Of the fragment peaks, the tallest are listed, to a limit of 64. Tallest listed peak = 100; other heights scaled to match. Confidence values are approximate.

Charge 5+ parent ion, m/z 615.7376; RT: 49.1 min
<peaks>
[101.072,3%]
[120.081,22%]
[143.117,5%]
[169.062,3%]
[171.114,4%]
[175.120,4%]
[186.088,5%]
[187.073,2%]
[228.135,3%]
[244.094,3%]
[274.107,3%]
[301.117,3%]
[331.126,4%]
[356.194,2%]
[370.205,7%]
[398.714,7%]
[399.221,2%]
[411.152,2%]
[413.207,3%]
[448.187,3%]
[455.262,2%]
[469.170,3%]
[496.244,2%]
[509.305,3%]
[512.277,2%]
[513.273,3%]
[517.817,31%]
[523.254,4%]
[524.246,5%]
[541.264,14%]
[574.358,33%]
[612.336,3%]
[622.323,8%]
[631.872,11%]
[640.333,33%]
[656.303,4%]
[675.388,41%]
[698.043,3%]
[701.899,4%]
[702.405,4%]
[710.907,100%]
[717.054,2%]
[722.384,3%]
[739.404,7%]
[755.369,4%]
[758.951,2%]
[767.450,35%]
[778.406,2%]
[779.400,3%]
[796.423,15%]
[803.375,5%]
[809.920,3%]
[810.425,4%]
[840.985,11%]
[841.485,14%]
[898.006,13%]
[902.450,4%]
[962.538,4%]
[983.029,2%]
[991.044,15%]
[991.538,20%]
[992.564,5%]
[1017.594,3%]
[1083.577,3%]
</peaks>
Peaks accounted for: 175.12 y1; 517.82 y9++; 574.36 y10++; 631.87 y11++; 675.39 y12++; 710.91 y13++; 767.45 y14++; 840.99 y15++; 898.01 y16++; 991.04 y18++; 1083.58 y20++; 244.09 b2; 331.13 b3; 541.26 b5; 640.33 b6; 739.40 b7; 796.42 b8; 1017.59 y9-NH3; 509.31 y9-NH3++; 701.90 y13-H2O++; 411.15 b4-NH3; 523.25 b5-H2O; 622.32 b6-H2O; 778.41 b8-H2O; 779.40 b8-NH3; 101.07 a1; 612.34 parent-NH3^5; 143.12 int(GL-CO); 169.06 int(GE-H2O); 171.11 int(GL); 186.09 int(GQ); 187.07 int(GE); 228.14 int(GLG); 274.11 int(ASD); 301.12 int(GEN); 356.19 int(GLGQ); 413.21 int(DSPL); 448.19 int(GENF); 120.08 imm F; 702.41 y13-H2O++ isotope; 841.49 y15++ isotope; 991.54 y18++ isotope
ID: QDSPLVVGLGQGENFLASDIPALLAHTRR [99%]
Mods: none; Calculated monoisotopic mass: 3073.6309 Da; Error: +6.7 ppm; Matched intensity: 86%; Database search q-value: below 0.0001; Protein match: Glutamine--fructose-6-phosphate aminotransferase [isomerizing] (glmS, A0A1M6E4Q7); Residues: 174-202

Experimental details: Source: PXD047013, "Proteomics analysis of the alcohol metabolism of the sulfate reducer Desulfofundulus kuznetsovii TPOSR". Taxon: Desulfofundulus sp. TPOSR. Sample conditions: strain: TPOSR (DSM 110707); genome: GCF_011393055.1; material: cells; treatment: lactate (20 mM) as electron donor; time: mid-exponential phase. Protein digestion was performed with trypsin. Peptides were fragmented with HCD and the spectra were recorded on Orbitrap Exploris 480.